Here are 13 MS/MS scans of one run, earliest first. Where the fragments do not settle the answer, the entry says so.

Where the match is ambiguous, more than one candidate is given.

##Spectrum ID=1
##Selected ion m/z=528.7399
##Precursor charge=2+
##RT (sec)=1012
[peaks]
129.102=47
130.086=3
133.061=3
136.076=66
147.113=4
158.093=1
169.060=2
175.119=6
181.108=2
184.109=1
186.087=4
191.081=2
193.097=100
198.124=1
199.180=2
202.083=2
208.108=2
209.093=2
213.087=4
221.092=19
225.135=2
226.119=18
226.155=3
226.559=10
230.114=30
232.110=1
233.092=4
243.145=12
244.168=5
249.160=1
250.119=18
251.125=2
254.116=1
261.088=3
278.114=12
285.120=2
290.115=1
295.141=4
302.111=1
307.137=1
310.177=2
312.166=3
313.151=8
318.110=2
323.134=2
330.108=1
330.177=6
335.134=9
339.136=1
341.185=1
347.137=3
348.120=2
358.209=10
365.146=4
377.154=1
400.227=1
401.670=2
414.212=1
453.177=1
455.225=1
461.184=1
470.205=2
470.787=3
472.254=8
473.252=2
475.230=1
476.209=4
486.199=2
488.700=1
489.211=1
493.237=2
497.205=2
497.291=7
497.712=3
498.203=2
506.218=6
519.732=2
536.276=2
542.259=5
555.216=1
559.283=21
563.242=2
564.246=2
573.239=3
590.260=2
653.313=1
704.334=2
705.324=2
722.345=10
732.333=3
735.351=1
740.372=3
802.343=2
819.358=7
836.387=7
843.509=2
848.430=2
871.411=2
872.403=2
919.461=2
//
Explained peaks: 133.06: y1 +N, 230.11: y2 +P, 358.21: y3 +K, 472.25: y4 +N, 559.28: y5 +S, 722.35: y6 +Y, 836.39: y7 +N, 221.09: b2 +GY, 335.13: b3 +N, 498.20: b4 +Y, 213.09: y2-NH3, 341.19: y3-NH3, 455.23: y4-NH3, 542.26: y5-NH3, 704.33: y6-H2O, 705.32: y6-NH3, 819.36: y7-NH3, 318.11: b3-NH3, 193.10: a2, 307.14: a3, 470.21: a4, 519.73: prec-H2O++, 202.08: SN internal, 226.16: KP internal, 243.15: NK internal, 250.12: YN-CO internal, 278.11: YN internal, 312.17: SNK-H2O internal, 330.18: SNK internal, 347.14: NYS-H2O internal, 365.15: NYS internal, 493.24: YSNK internal, 136.08: immonium Y
Possible peptides:
  GYNYSNKPN, very high, 99%

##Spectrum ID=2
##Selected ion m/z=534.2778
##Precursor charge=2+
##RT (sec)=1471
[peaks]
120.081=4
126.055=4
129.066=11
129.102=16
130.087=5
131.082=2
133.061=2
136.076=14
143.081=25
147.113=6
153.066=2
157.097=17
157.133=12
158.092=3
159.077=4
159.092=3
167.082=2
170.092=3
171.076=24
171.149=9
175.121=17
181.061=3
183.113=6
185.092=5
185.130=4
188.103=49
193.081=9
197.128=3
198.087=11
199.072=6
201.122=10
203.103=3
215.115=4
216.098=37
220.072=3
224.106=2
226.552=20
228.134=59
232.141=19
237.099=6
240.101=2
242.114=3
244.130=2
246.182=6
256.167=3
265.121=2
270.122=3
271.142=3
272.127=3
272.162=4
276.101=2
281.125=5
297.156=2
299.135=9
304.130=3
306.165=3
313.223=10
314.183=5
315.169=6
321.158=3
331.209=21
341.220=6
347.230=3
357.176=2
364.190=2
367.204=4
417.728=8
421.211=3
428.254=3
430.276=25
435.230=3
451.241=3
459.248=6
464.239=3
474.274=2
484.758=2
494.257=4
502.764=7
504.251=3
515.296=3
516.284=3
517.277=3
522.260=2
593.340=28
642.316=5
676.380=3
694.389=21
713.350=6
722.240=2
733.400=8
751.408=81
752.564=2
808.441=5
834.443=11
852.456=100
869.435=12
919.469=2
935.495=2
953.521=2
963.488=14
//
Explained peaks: 175.12: y1 +R, 232.14: y2 +G, 331.21: y3 +V, 430.28: y4 +V, 593.34: y5 +Y, 694.39: y6 +T, 751.41: y7 +G, 852.46: y8 +T, 216.10: b2 +NT, 158.09: y1-NH3, 215.12: y2-NH3, 314.18: y3-NH3, 676.38: y6-H2O, 733.40: y7-H2O, 367.20: y7-H2O++, 834.44: y8-H2O, 417.73: y8-H2O++, 935.50: y9-H2O, 198.09: b2-H2O, 199.07: b2-NH3, 299.14: b3-H2O, 188.10: a2, 129.10: VG-CO internal, 131.08: TG-CO internal, 157.10: VG internal, 159.08: TG internal, 185.09: TT-H2O internal, 203.10: TT internal, 256.17: VVG internal, 421.21: GTYV internal, 136.08: immonium Y
Possible peptides:
  NTTGTYVVGR, very high, 99%

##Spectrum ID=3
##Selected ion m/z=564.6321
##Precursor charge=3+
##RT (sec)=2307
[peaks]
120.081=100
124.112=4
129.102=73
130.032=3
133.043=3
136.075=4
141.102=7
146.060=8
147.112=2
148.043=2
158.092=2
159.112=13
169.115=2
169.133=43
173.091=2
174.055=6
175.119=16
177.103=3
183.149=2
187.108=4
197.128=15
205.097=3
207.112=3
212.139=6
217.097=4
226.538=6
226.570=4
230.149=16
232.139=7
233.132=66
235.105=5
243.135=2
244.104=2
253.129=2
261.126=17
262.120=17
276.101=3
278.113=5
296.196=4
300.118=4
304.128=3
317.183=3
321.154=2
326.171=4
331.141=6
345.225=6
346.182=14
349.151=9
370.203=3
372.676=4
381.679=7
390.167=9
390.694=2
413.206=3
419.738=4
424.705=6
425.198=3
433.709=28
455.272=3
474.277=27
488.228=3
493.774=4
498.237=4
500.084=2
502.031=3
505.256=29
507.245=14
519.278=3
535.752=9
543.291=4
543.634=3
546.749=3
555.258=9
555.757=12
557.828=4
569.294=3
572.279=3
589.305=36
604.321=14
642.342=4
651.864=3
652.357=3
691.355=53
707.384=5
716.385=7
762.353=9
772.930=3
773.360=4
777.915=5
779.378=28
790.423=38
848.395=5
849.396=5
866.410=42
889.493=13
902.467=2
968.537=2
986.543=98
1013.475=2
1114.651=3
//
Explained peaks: 175.12: y1 +R, 345.23: y3 +AV, 505.26: y4 +C(cam), 253.13: y4++, 604.32: y5 +V, 691.36: y6 +S, 346.18: y6++, 790.42: y7 +V, 889.49: y8 +V, 986.54: y9 +P, 493.77: y9++, 1114.65: y10 +K, 557.83: y10++, 651.86: y12++ +ST, 716.39: y13++ +E, 772.93: y14++ +I, 261.13: b2 +M(ox)I, 390.17: b3 +E, 902.47: b8, 158.09: y1-NH3, 488.23: y4-NH3, 968.54: y9-H2O, 707.38: y13-H2O++, 197.13: b2-CH4SO, 326.17: b3-CH4SO, 413.21: b4-CH4SO, 642.34: b6-CH4SO, 233.13: a2, 296.20: PVV internal, 317.18: STK internal, 331.14: VC(cam)A internal, 133.04: immonium C(cam)
Possible peptides:
  M(ox)IESTKPVVSVC(cam)AVR, very high, 99%

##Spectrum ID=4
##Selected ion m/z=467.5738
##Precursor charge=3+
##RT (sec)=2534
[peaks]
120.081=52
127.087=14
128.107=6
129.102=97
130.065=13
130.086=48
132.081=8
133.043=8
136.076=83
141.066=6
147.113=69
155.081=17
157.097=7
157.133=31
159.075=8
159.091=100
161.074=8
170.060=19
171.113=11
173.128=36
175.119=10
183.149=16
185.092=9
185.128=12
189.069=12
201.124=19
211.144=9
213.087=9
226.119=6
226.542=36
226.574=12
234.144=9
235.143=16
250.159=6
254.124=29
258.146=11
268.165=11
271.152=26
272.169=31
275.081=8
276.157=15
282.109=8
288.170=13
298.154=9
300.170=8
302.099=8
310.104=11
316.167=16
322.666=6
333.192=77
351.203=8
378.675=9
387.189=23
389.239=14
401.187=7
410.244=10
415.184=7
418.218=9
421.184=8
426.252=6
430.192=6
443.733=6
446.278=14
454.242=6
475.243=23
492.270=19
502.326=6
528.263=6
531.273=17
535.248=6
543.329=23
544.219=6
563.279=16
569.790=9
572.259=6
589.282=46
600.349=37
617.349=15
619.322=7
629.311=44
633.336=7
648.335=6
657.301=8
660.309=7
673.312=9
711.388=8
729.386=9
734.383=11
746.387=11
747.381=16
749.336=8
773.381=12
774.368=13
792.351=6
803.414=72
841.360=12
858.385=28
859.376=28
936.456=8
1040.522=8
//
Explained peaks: 147.11: y1 +K, 333.19: y2 +W, 446.28: y3 +I, 543.33: y4 +P, 272.17: y4++, 600.35: y5 +G, 729.39: y6 +E, 271.15: b2 +NR, 418.22: b3 +F, 475.24: b4 +G, 589.28: b5 +N, 401.19: b7++ +T(-h2o)E, 858.39: b8 +G, 129.10: y1-H2O, 130.09: y1-NH3, 316.17: y2-NH3, 711.39: y6-H2O, 254.12: b2-NH3, 572.26: b5-NH3, 841.36: b8-NH3, 421.18: b8-NH3++, 268.17: GPI internal, 454.24: GPIW internal, 120.08: immonium F, 159.09: immonium W
Possible peptides:
  NRFGNT(-h2o)EGPIWK, moderate, 70%
  NRFGNTE(-h2o)GPIWK, very low, 20%
These differ only in where the modification sits.

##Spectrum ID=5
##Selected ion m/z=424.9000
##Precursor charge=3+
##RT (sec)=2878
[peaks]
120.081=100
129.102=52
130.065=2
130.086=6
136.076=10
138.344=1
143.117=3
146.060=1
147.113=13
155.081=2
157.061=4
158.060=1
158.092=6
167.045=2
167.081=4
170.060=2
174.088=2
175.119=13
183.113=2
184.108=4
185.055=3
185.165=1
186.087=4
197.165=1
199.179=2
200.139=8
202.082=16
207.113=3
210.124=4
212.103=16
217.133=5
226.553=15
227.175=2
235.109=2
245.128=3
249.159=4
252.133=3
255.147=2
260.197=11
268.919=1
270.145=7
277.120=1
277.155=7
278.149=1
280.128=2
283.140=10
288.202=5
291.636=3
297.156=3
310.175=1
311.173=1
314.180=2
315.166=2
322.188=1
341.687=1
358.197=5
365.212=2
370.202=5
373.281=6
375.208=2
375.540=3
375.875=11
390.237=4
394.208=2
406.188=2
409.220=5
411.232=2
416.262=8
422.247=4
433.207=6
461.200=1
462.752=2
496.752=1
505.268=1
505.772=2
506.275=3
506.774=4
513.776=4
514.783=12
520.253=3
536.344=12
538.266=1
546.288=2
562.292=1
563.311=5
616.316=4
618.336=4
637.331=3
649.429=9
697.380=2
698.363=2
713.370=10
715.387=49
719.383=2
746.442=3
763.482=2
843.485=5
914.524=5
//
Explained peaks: 175.12: y1 +R, 288.20: y2 +I, 416.26: y3 +Q, 618.34: y4 +W(ox), 715.39: y5 +P, 358.20: y5++, 843.49: y6 +K, 422.25: y6++, 914.52: y7 +A, 514.78: y8++ +N, 563.31: y9++ +P, 375.88: y9+++, 245.13: b2 +FP, 158.09: y1-NH3, 698.36: y5-NH3, 506.28: y8-NH3++, 217.13: a2, 283.14: PNA internal, 314.18: NAK internal, 411.23: PNAK internal, 120.08: immonium F, 506.77: y8-NH3++ M+1
Possible peptides:
  FPNAKPW(ox)QIR, moderate, 75%

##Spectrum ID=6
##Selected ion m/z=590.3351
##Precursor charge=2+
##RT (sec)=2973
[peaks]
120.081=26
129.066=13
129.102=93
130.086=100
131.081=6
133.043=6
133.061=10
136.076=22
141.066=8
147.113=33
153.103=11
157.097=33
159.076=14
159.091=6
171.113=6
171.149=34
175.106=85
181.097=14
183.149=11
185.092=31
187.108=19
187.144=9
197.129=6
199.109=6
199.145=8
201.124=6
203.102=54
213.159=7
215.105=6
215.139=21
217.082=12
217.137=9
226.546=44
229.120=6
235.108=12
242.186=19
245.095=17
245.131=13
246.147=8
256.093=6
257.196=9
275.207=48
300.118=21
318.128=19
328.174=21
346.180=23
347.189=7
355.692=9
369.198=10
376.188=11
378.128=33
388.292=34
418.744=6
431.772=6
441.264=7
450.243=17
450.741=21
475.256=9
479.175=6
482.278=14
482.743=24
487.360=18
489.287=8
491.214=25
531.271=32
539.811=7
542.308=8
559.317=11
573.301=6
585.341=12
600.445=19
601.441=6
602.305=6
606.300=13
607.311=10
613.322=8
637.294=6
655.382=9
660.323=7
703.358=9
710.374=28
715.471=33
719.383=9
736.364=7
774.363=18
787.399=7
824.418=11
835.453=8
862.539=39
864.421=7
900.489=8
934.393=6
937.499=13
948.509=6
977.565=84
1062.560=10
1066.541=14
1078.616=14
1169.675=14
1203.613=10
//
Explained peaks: 147.11: y1 +K, 275.21: y2 +K, 388.29: y3 +I, 487.36: y4 +V, 600.45: y5 +I, 715.47: y6 +D, 862.54: y7 +F, 431.77: y7++, 977.57: y8 +D, 489.29: y8++, 1078.62: y9 +T, 539.81: y9++, 203.10: b2 +TT, 318.13: b3 +D, 129.10: y1-H2O, 130.09: y1-NH3, 257.20: y2-H2O, 185.09: b2-H2O, 300.12: b3-H2O, 774.36: b7-H2O, 175.11: a2, 376.19: FDI internal, 378.13: DFD internal, 475.26: FDIV internal, 479.18: TDFD internal, 491.21: DFDI internal, 120.08: immonium F
Possible peptides:
  TTDFDIVIKK, very high, 99%

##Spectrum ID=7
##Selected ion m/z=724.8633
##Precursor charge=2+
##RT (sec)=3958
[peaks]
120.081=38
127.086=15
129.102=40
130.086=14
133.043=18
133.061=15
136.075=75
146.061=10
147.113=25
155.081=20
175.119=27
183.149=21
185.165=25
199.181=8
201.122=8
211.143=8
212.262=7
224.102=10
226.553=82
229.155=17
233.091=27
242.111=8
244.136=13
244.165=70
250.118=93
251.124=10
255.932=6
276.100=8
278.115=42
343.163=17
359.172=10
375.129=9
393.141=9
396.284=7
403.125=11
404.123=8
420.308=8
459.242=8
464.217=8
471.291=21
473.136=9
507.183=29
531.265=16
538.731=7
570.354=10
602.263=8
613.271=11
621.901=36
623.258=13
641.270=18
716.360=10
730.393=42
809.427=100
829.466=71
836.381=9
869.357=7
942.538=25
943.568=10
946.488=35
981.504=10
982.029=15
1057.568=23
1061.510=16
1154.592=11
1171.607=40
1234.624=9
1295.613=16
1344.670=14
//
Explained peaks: 147.11: y1 +K, 244.17: y2 +P, 471.29: y5 +GGL, 570.35: y6 +V, 730.39: y7 +C(cam), 829.47: y8 +V, 942.54: y9 +I, 1057.57: y10 +D, 1171.61: y11 +N, 278.12: b2 +NY, 507.18: b4 +ND, 129.10: y1-H2O, 130.09: y1-NH3, 1154.59: y11-NH3, 375.13: b3-NH3, 602.26: b5-H2O, 250.12: a2, 716.36: prec-NH3++, 183.15: LP-CO internal, 211.14: LP internal, 343.16: NDI internal, 359.17: VC(cam)V internal, 393.14: YND internal, 133.04: immonium C(cam), 136.08: immonium Y
Possible peptides:
  NYNDIVC(cam)VGGLPK, very high, 99%

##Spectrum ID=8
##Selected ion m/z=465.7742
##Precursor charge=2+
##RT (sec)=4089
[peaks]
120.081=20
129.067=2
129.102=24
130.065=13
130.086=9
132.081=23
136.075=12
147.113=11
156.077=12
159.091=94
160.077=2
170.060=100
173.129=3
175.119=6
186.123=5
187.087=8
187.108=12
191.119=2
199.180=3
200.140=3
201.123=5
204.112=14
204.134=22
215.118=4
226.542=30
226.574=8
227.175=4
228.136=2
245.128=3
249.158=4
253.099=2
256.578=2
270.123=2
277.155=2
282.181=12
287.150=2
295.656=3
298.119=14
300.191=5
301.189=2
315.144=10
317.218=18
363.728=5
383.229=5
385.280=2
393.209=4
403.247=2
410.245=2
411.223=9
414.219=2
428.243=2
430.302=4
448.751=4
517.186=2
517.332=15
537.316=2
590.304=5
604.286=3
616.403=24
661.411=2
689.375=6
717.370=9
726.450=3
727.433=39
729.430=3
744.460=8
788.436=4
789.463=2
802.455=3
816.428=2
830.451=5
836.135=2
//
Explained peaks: 147.11: y1 +K, 204.13: y2 +G, 317.22: y3 +L, 430.30: y4 +L, 517.33: y5 +S, 616.40: y6 +V, 744.46: y7 +Q, 315.14: b2 +WQ, 129.10: y1-H2O, 130.09: y1-NH3, 186.12: y2-H2O, 187.11: y2-NH3, 300.19: y3-NH3, 726.45: y7-H2O, 727.43: y7-NH3, 363.73: y7-H2O++, 298.12: b2-NH3, 287.15: a2, 173.13: SL-CO internal, 199.18: LL-CO internal, 200.14: QV-CO internal, 201.12: SL internal, 227.18: LL internal, 228.14: QV internal, 159.09: immonium W
Possible peptides:
  WQVSLLGK, very high, 99%

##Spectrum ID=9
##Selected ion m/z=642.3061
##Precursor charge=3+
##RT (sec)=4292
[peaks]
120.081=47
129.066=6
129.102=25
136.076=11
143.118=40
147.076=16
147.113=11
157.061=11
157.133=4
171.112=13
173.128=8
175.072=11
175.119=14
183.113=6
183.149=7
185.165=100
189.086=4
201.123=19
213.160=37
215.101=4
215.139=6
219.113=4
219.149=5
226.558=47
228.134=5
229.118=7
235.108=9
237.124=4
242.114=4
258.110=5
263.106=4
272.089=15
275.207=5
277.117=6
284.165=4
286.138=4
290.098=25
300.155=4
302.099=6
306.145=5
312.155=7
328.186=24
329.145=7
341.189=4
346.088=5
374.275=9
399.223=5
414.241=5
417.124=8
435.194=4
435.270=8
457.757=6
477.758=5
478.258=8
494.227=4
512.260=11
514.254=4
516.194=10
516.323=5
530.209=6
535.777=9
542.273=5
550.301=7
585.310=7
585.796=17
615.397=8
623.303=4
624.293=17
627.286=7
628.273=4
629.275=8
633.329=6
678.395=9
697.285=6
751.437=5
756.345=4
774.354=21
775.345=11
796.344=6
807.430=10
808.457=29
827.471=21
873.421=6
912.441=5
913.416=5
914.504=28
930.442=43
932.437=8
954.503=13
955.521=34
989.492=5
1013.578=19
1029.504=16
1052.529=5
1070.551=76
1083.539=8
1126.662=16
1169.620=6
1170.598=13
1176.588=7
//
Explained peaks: 147.11: y1 +K, 341.19: y3 +GH, 512.26: y5 +GN, 627.29: y6 +D, 774.35: y7 +F, 873.42: y8 +V, 930.44: y9 +G, 1029.50: y10 +V, 1176.59: y11 +F, 175.07: b2 +SS, 290.10: b3 +D, 129.10: y1-H2O, 756.35: y7-H2O, 912.44: y9-H2O, 913.42: y9-NH3, 157.06: b2-H2O, 272.09: b3-H2O, 147.08: a2, 306.15: SAF internal, 120.08: immonium F
Possible peptides:
  SSDLSTSAFVGVFDGNGHK, very high, 99%

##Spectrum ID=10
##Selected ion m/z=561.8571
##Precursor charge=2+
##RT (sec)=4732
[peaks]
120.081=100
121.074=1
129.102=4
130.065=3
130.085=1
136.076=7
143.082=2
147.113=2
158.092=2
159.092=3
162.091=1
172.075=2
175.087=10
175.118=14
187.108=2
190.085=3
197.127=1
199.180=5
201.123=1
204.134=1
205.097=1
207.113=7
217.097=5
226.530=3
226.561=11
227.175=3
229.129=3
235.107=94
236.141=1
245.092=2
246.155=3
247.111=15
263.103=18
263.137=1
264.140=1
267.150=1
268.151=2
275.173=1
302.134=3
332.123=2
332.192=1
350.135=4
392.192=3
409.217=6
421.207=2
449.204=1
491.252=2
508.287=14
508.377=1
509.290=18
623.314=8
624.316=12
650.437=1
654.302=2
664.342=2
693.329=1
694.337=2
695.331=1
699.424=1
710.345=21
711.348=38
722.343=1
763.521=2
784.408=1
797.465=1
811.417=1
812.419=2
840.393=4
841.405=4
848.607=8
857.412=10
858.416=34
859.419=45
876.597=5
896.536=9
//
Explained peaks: 247.11: y2 +PM, 797.47: y7, 896.54: y8 +V, 227.18: b2 +II, 650.44: b6, 763.52: b7 +L, 876.60: b8 +I, 199.18: a2, 848.61: a8
Possible peptides:
  IIVARPLIPM, low, 40%

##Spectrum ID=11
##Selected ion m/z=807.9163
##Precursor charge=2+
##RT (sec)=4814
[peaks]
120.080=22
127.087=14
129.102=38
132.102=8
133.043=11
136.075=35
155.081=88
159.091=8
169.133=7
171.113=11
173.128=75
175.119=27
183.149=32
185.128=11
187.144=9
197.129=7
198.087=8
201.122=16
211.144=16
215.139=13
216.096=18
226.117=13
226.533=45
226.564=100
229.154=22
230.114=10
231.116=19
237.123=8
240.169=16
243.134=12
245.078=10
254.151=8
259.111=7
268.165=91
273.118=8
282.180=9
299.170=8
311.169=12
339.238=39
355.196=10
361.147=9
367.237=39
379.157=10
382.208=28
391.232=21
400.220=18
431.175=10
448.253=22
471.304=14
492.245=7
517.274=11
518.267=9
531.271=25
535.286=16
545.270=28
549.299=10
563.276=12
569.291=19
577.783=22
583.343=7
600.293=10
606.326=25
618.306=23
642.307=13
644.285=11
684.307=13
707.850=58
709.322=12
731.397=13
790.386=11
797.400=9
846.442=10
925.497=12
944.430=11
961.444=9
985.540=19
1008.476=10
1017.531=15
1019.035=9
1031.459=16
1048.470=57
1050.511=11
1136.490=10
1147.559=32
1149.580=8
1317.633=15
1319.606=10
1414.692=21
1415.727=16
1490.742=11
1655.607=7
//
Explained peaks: 132.10: y1 +L, 618.31: y5, 731.40: y6 +L, 961.44: y8 +DD, 1048.47: y9 +S, 1147.56: y10 +V, 1317.63: y12 +GL, 1414.69: y13 +P, 707.85: y13++, 201.12: b2 +SI, 355.20: b4 +PG, 243.13: y2-H2O, 600.29: y5-H2O, 944.43: y8-NH3, 1031.46: y9-NH3, 173.13: a2, 268.17: IPG internal, 431.18: SDDL internal, 569.29: PGLVSD internal
Possible peptides:
  SIPGLVSDDLKNDEL, very high, 99%

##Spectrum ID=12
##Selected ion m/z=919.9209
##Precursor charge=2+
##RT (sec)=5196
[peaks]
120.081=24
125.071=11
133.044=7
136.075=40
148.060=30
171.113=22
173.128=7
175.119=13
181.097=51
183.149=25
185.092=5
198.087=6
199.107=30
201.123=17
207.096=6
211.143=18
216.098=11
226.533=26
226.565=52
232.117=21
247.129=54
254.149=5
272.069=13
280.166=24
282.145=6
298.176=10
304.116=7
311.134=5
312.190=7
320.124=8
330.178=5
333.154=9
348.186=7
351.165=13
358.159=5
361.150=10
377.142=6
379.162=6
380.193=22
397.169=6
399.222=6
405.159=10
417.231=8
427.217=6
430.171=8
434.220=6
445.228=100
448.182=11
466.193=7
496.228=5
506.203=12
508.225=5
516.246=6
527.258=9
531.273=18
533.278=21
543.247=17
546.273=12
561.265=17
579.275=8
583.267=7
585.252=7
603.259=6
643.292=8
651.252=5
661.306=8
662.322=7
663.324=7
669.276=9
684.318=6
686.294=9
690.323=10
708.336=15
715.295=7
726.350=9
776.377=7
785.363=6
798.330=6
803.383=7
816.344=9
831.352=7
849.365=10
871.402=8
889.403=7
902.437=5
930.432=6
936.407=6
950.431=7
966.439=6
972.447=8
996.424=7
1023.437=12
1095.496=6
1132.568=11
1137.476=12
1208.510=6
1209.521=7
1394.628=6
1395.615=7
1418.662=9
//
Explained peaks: 148.06: y1 +E, 247.13: y2 +V, 445.23: y4 +PT, 546.27: y5 +T, 661.31: y6 +D, 950.43: y9 +TTS, 216.10: b3 +AGS, 379.16: b4 +Y, 466.19: b5 +S, 579.28: b6 +I, 726.35: b7 +F, 889.40: b8 +Y, 1394.63: b13, 427.22: y4-H2O, 643.29: y6-H2O, 1095.50: y10-H2O, 198.09: b3-H2O, 361.15: b4-H2O, 448.18: b5-H2O, 561.27: b6-H2O, 708.34: b7-H2O, 871.40: b8-H2O, 972.45: b9-H2O, 351.17: a4, 280.17: PTV-H2O internal, 298.18: PTV internal, 304.12: TSD internal, 399.22: TPTV internal, 405.16: TTSD internal, 120.08: immonium F, 136.08: immonium Y
Possible peptides:
  AGSYSIFYTTSDTPTVE, very high, 99%

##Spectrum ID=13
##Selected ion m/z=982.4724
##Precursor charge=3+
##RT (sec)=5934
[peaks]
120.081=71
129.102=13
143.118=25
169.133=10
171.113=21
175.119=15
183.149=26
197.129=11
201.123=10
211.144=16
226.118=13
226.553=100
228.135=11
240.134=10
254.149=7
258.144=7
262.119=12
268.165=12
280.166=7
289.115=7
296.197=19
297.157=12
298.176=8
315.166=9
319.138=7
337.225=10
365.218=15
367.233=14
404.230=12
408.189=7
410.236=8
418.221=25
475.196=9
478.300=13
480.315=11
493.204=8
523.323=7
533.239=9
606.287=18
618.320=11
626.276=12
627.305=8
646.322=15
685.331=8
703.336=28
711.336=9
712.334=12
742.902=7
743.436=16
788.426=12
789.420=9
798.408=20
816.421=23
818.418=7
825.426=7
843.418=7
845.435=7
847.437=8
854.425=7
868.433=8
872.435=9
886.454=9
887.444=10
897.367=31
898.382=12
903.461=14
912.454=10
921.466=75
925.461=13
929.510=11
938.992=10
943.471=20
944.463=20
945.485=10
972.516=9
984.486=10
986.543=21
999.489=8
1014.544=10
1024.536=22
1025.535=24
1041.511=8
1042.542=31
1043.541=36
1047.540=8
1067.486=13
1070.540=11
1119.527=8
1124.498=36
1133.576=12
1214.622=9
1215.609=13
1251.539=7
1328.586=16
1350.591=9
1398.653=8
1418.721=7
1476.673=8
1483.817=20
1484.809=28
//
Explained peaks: 175.12: y1 +R, 743.44: y7, 929.51: y8 +W, 986.54: y9 +G, 1133.58: y10 +M(ox), 798.41: y14++, 872.44: y24+++, 944.46: y26+++ +DT, 1251.54: b12, 626.28: b12++, 1350.59: b13 +V, 1418.72: y13-CH4SO, 627.31: b6-H2O, 120.08: immonium F
Possible peptides:
  NDTVSKETSSSDVIAMFM(ox)GWGGVLIER, moderate, 80%

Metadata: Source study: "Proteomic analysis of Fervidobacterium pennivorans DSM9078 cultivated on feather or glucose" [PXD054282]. Sample origin: Fervidobacterium pennivorans DSM 9078. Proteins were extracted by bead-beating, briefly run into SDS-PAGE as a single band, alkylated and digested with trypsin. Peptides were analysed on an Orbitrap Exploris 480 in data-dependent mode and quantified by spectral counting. Experimental condition: strain: DSM 9078; genome: CP003260. The protein sample was treated with trypsin for digestion. Instrument used: Orbitrap Exploris 480.